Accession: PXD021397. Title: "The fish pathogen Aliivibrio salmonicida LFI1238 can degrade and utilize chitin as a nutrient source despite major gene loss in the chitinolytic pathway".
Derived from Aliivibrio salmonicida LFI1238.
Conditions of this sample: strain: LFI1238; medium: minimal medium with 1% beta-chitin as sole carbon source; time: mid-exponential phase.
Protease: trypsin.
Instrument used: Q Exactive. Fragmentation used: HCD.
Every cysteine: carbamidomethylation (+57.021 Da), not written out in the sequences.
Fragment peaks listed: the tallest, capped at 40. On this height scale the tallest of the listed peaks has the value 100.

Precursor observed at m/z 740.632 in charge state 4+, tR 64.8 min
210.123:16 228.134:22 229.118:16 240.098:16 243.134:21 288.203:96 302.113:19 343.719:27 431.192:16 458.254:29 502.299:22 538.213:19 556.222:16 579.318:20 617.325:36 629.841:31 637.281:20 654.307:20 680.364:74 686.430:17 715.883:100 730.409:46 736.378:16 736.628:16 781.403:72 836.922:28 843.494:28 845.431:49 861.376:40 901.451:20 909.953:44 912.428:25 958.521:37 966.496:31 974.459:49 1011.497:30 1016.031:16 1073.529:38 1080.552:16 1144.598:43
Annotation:
288.203 → y2 +IR
686.430 → y5 +RIE
343.719 → y5++
458.254 → y8++ +GGD
579.318 → y10++ +LE
629.841 → y11++ +T
680.364 → y12++ +T
715.883 → y13++ +A
781.403 → y14++ +M
845.431 → y15++ +Q
909.953 → y16++ +E
966.496 → y17++ +L
1016.031 → y18++ +V
1080.552 → y19++ +E
1144.598 → y20++ +K
228.134 → b2 +QV
836.922 → y15-NH3++
210.123 → b2-H2O
556.222 → b5-NH3
654.307 → b6-H2O
912.428 → b8-NH3
1011.497 → b9-NH3
736.378 → parent-NH3++++
229.118 → int(VE)
243.134 → int(LE)
736.628 → parent-NH3++++ iso1
Candidate peptides:
1. QVEDTVKEVLEQMATTLEGGDRIEIR | 99%
Modifications: none | Formula: C124H211N35O46S | Theoretical neutral mass: 2958.4968 Da | Intensity explained: 69% | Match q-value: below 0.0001 | From protein: Integration host factor subunit beta (ihfB, B6EIY1) | Residues: 21-46 | Species: Aliivibrio salmonicida | Residues the ladder does not order: Q1-V2, E3-V6, L17-E18, G19-D21, R22-E24, I25-R26